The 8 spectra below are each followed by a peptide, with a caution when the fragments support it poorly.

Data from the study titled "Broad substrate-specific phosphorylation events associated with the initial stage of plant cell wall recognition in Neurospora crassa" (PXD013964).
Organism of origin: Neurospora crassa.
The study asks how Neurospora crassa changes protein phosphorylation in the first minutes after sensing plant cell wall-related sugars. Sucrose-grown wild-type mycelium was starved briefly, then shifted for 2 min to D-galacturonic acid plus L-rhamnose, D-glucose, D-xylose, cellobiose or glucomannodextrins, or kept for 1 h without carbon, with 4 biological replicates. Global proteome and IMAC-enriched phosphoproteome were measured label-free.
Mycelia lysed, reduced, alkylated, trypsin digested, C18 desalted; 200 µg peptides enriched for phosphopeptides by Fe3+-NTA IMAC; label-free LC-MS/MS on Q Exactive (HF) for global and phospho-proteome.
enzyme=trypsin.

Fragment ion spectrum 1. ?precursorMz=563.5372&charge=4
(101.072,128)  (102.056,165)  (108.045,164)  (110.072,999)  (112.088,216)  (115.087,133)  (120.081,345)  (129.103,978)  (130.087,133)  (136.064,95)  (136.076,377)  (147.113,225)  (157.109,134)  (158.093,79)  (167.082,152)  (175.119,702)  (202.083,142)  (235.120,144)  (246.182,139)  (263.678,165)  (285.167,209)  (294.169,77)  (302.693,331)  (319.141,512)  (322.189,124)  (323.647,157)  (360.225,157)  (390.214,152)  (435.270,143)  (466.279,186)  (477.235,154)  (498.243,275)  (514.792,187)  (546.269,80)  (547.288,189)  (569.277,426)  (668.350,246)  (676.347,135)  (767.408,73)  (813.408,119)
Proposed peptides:
1. RKSSIIS(ph)NLTSESVVAGHER with an M+1 precursor [25%]
2. RKS(ph)SIISNLTSESVVAGHER with an M+1 precursor [15%]
3. RKSS(ph)IISNLTSESVVAGHER with an M+1 precursor [15%]
4. RKSSIISNLTS(ph)ESVVAGHER with an M+1 precursor [10%]
The site of the modification is ambiguous.
Identified fragments (top candidate):
(101.072,128) [unknown]  (102.056,165) [Imm-E]  (108.045,164) [unknown]  (110.072,999) [Imm-H]  (112.088,216) [Imm-R-NH3]  (115.087,133) [unknown]  (120.081,345) [unknown]  (129.103,978) [unknown]  (130.087,133) [unknown]  (136.064,95) [unknown]  (136.076,377) [unknown]  (147.113,225) [unknown]  (157.109,134) [y1-H2O]  (158.093,79) [y1-NH3]  (167.082,152) [unknown]  (175.119,702) [y1]  (202.083,142) [unknown]  (235.120,144) [unknown]  (246.182,139) [unknown]  (263.678,165) [unknown]  (285.167,209) [unknown]  (294.169,77) [unknown]  (302.693,331) [unknown]  (319.141,512) [unknown]  (322.189,124) [unknown]  (323.647,157) [unknown]  (360.225,157) [unknown]  (390.214,152) [unknown]  (435.270,143) [unknown]  (466.279,186) [unknown]  (477.235,154) [unknown]  (498.243,275) [y4]  (514.792,187) [unknown]  (546.269,80) [unknown]  (547.288,189) [unknown]  (569.277,426) [y5]  (668.350,246) [y6]  (676.347,135) [unknown]  (767.408,73) [y7]  (813.408,119) [unknown]

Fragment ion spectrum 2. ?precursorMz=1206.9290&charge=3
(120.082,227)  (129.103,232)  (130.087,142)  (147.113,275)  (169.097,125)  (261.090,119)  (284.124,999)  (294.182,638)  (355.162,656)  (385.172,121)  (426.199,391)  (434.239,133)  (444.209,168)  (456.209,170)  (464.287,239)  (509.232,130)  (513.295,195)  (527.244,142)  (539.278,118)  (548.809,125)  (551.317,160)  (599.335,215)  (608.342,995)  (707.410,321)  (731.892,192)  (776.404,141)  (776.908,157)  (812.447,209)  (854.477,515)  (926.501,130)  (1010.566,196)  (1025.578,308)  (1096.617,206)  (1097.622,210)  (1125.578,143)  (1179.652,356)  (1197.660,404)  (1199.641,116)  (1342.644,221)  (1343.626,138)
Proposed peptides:
1. LPVVNFAAGGVATPADAALMMEFGC(cam)DGVFVGSGIFK with an M+3 precursor [90%]
Explained intensity: 77%
Bonds covered: 13 of 35
Identified fragments:
(120.082,227) [Imm-F]  (129.103,232) [y1-H2O]  (130.087,142) [y1-NH3]  (147.113,275) [y1]  (169.097,125) [int(PA)]  (261.090,119) [int(ME)]  (284.124,999) [int(PAD)]  (294.182,638) [y2]  (355.162,656) [int(PADA)]  (385.172,121) [int(TPAD)]  (426.199,391) [int(PADAA)]  (434.239,133) [unknown]  (444.209,168) [unknown]  (456.209,170) [unknown]  (464.287,239) [y4]  (509.232,130) [unknown]  (513.295,195) [unknown]  (527.244,142) [unknown]  (539.278,118) [unknown]  (548.809,125) [unknown]  (551.317,160) [y5]  (599.335,215) [unknown]  (608.342,995) [y6]  (707.410,321) [y7]  (731.892,192) [unknown]  (776.404,141) [unknown]  (776.908,157) [unknown]  (812.447,209) [unknown]  (854.477,515) [y8]  (926.501,130) [b10]  (1010.566,196) [y10]  (1025.578,308) [b11]  (1096.617,206) [b12]  (1097.622,210) [b12 13C]  (1125.578,143) [unknown]  (1179.652,356) [b13-H2O]  (1197.660,404) [b13]  (1199.641,116) [unknown]  (1342.644,221) [y13]  (1343.626,138) [unknown]

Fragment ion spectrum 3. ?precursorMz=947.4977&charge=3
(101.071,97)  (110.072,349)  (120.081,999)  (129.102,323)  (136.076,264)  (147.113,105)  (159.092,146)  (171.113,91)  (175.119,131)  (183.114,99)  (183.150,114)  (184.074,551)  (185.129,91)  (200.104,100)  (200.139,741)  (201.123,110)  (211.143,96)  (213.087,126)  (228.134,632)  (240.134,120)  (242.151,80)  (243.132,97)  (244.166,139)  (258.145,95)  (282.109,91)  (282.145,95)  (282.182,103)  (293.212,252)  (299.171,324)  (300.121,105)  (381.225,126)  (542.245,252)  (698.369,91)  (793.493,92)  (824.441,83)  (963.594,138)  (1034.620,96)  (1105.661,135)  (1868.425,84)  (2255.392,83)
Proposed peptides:
1. NLAQEDDIPDSLEFFAAGLSLIVHPK with an M+1 precursor [90%]
Explained intensity: 77%
Bonds covered: 9 of 25
Identified fragments:
(101.071,97) [Imm-Q]  (110.072,349) [Imm-H]  (120.081,999) [Imm-F]  (129.102,323) [y1-H2O]  (136.076,264) [unknown]  (147.113,105) [y1]  (159.092,146) [unknown]  (171.113,91) [int(GL)]  (175.119,131) [unknown]  (183.114,99) [int(SL-H2O)]  (183.150,114) [int(IP-CO)]  (184.074,551) [unknown]  (185.129,91) [int(LA)]  (200.104,100) [int(AQ)]  (200.139,741) [a2]  (201.123,110) [int(SL)]  (211.143,96) [int(IP)]  (213.087,126) [int(PD)]  (228.134,632) [b2]  (240.134,120) [int(GLS-H2O)]  (242.151,80) [int(AGL)]  (243.132,97) [int(LE)]  (244.166,139) [y2]  (258.145,95) [int(GLS)]  (282.109,91) [int(PDS-H2O)]  (282.145,95) [b3-NH3]  (282.182,103) [unknown]  (293.212,252) [unknown]  (299.171,324) [b3]  (300.121,105) [int(PDS)]  (381.225,126) [y3]  (542.245,252) [int(PDSLE)]  (698.369,91) [unknown]  (793.493,92) [y7]  (824.441,83) [unknown]  (963.594,138) [y9]  (1034.620,96) [y10]  (1105.661,135) [y11]  (1868.425,84) [unknown]  (2255.392,83) [unknown]

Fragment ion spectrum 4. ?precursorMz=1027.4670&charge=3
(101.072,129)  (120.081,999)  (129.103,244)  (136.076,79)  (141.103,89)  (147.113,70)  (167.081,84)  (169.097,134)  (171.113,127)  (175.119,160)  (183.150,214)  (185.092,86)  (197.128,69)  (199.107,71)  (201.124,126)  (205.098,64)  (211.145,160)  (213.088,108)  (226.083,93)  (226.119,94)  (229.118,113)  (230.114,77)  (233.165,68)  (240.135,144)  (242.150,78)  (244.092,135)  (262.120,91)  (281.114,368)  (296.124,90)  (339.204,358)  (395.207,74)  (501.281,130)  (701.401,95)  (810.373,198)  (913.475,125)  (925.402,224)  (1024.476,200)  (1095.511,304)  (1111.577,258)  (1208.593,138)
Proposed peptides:
1. QNS(ph)TATKEPSVAGT(ph)PLQIAVDSAQEYGR with an M+2 precursor [25%]
2. QNST(ph)ATKEPSVAGT(ph)PLQIAVDSAQEYGR with an M+2 precursor [15%]
3. QNSTATKEPS(ph)VAGT(ph)PLQIAVDSAQEYGR with an M+2 precursor [10%]
4. QNSTAT(ph)KEPSVAGT(ph)PLQIAVDSAQEYGR with an M+2 precursor [10%]
The site of the modification is ambiguous.
Identified fragments (top candidate):
(101.072,129) [a1]  (120.081,999) [unknown]  (129.103,244) [unknown]  (136.076,79) [Imm-Y]  (141.103,89) [unknown]  (147.113,70) [unknown]  (167.081,84) [unknown]  (169.097,134) [unknown]  (171.113,127) [unknown]  (175.119,160) [y1]  (183.150,214) [unknown]  (185.092,86) [unknown]  (197.128,69) [unknown]  (199.107,71) [unknown]  (201.124,126) [unknown]  (205.098,64) [unknown]  (211.145,160) [unknown]  (213.088,108) [unknown]  (226.083,93) [b2-NH3]  (226.119,94) [unknown]  (229.118,113) [unknown]  (230.114,77) [unknown]  (233.165,68) [unknown]  (240.135,144) [unknown]  (242.150,78) [unknown]  (244.092,135) [unknown]  (262.120,91) [unknown]  (281.114,368) [unknown]  (296.124,90) [unknown]  (339.204,358) [int(PLQ)]  (395.207,74) [y3]  (501.281,130) [unknown]  (701.401,95) [unknown]  (810.373,198) [y7]  (913.475,125) [unknown]  (925.402,224) [y8]  (1024.476,200) [y9]  (1095.511,304) [y10]  (1111.577,258) [unknown]  (1208.593,138) [y11]

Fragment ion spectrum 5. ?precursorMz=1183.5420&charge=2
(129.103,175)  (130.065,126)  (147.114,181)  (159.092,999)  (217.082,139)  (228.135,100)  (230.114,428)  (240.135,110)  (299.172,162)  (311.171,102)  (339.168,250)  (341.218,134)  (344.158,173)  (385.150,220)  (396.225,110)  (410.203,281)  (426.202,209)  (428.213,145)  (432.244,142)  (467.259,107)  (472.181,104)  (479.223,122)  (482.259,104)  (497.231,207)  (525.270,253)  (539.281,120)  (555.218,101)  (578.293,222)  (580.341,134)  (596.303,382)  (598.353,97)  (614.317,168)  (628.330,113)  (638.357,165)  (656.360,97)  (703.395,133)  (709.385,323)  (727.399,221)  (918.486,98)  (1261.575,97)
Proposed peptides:
1. DTWSTGVDIENNDNTGTLDAVK with an M+1 precursor [50%]
Identified fragments:
(129.103,175) [y1-H2O]  (130.065,126) [unknown]  (147.114,181) [y1]  (159.092,999) [Imm-W]  (217.082,139) [b2]  (228.135,100) [unknown]  (230.114,428) [unknown]  (240.135,110) [unknown]  (299.172,162) [unknown]  (311.171,102) [unknown]  (339.168,250) [unknown]  (341.218,134) [unknown]  (344.158,173) [unknown]  (385.150,220) [b3-H2O]  (396.225,110) [unknown]  (410.203,281) [unknown]  (426.202,209) [unknown]  (428.213,145) [unknown]  (432.244,142) [y4]  (467.259,107) [unknown]  (472.181,104) [b4-H2O]  (479.223,122) [unknown]  (482.259,104) [unknown]  (497.231,207) [unknown]  (525.270,253) [unknown]  (539.281,120) [unknown]  (555.218,101) [unknown]  (578.293,222) [unknown]  (580.341,134) [unknown]  (596.303,382) [unknown]  (598.353,97) [unknown]  (614.317,168) [unknown]  (628.330,113) [unknown]  (638.357,165) [unknown]  (656.360,97) [unknown]  (703.395,133) [y7]  (709.385,323) [unknown]  (727.399,221) [unknown]  (918.486,98) [y9]  (1261.575,97) [unknown]

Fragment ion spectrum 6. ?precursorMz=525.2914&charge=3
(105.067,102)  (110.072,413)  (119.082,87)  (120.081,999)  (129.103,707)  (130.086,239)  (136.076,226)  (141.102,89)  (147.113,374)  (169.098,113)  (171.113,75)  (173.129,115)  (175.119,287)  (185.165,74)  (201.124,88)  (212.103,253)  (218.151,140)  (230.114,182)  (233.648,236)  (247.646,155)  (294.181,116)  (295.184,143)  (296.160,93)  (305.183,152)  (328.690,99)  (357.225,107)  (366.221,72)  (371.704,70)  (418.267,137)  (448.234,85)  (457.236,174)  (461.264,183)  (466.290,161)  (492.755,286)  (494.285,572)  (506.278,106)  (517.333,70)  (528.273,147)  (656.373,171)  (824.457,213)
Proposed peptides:
1. RISHFTGNAAVLSAK with an M+2 precursor [99%]
Explained intensity: 64%
Bonds covered: 10 of 14
Identified fragments:
(105.067,102) [unknown]  (110.072,413) [Imm-H]  (119.082,87) [unknown]  (120.081,999) [Imm-F]  (129.103,707) [y1-H2O]  (130.086,239) [y1-NH3]  (136.076,226) [unknown]  (141.102,89) [unknown]  (147.113,374) [y1]  (169.098,113) [unknown]  (171.113,75) [int(AV)]  (173.129,115) [unknown]  (175.119,287) [unknown]  (185.165,74) [unknown]  (201.124,88) [y2-NH3]  (212.103,253) [unknown]  (218.151,140) [y2]  (230.114,182) [unknown]  (233.648,236) [unknown]  (247.646,155) [b4++]  (294.181,116) [unknown]  (295.184,143) [unknown]  (296.160,93) [unknown]  (305.183,152) [y3]  (328.690,99) [unknown]  (357.225,107) [b3]  (366.221,72) [unknown]  (371.704,70) [b6++]  (418.267,137) [y4]  (448.234,85) [b8-H2O++]  (457.236,174) [b8++]  (461.264,183) [unknown]  (466.290,161) [a4]  (492.755,286) [b9++]  (494.285,572) [b4]  (506.278,106) [unknown]  (517.333,70) [y5]  (528.273,147) [b10++]  (656.373,171) [unknown]  (824.457,213) [unknown]

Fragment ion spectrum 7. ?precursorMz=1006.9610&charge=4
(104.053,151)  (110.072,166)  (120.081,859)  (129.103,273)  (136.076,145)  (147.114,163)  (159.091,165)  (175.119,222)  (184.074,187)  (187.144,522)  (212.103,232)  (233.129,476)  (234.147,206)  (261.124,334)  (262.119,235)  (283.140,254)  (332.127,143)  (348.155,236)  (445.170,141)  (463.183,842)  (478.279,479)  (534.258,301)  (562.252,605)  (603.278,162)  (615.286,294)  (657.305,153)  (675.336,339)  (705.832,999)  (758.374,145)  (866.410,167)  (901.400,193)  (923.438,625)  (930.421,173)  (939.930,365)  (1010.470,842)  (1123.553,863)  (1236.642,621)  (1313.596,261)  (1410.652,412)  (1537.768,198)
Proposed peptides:
1. APNASPAWAQDFHNTQAAMEAAFNAPPGTQFSADEFSK with an M+2 precursor [55%]
Identified fragments:
(104.053,151) [Imm-M]  (110.072,166) [Imm-H]  (120.081,859) [Imm-F]  (129.103,273) [y1-H2O]  (136.076,145) [unknown]  (147.114,163) [y1]  (159.091,165) [Imm-W]  (175.119,222) [unknown]  (184.074,187) [unknown]  (187.144,522) [unknown]  (212.103,232) [unknown]  (233.129,476) [unknown]  (234.147,206) [y2]  (261.124,334) [unknown]  (262.119,235) [unknown]  (283.140,254) [b3]  (332.127,143) [int(AME)]  (348.155,236) [unknown]  (445.170,141) [unknown]  (463.183,842) [int(ADEF)]  (478.279,479) [unknown]  (534.258,301) [unknown]  (562.252,605) [unknown]  (603.278,162) [unknown]  (615.286,294) [unknown]  (657.305,153) [y12++]  (675.336,339) [unknown]  (705.832,999) [y13++]  (758.374,145) [unknown]  (866.410,167) [b9]  (901.400,193) [unknown]  (923.438,625) [unknown]  (930.421,173) [y8]  (939.930,365) [b18++]  (1010.470,842) [unknown]  (1123.553,863) [unknown]  (1236.642,621) [unknown]  (1313.596,261) [y12]  (1410.652,412) [y13]  (1537.768,198) [unknown]

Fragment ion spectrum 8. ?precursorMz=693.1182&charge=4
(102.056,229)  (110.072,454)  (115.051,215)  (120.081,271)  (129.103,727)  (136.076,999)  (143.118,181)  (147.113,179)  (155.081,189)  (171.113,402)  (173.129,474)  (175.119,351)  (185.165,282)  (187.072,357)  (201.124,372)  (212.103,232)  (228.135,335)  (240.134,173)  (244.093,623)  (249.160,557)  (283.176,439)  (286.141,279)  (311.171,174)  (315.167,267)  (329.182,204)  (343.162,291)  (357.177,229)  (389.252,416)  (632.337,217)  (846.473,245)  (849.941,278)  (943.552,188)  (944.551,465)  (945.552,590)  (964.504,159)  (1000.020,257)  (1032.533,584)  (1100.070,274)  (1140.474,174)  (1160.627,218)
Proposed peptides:
1. LGGEVISIATQHSSVQKGETLQDTLR with an M+2 precursor [99%]
Explained intensity: 48%
Bonds covered: 13 of 25
Identified fragments:
(102.056,229) [Imm-E]  (110.072,454) [Imm-H]  (115.051,215) [unknown]  (120.081,271) [unknown]  (129.103,727) [unknown]  (136.076,999) [unknown]  (143.118,181) [a2]  (147.113,179) [unknown]  (155.081,189) [unknown]  (171.113,402) [b2]  (173.129,474) [unknown]  (175.119,351) [y1]  (185.165,282) [unknown]  (187.072,357) [unknown]  (201.124,372) [unknown]  (212.103,232) [unknown]  (228.135,335) [b3]  (240.134,173) [unknown]  (244.093,623) [int(GGE)]  (249.160,557) [unknown]  (283.176,439) [unknown]  (286.141,279) [int(GEV)]  (311.171,174) [unknown]  (315.167,267) [int(SVQ)]  (329.182,204) [a4]  (343.162,291) [int(GGEV)]  (357.177,229) [b4]  (389.252,416) [y3]  (632.337,217) [y5]  (846.473,245) [y7]  (849.941,278) [y15++]  (943.552,188) [unknown]  (944.551,465) [unknown]  (945.552,590) [unknown]  (964.504,159) [y17++]  (1000.020,257) [y18++]  (1032.533,584) [y9]  (1100.070,274) [y20++]  (1140.474,174) [unknown]  (1160.627,218) [y10]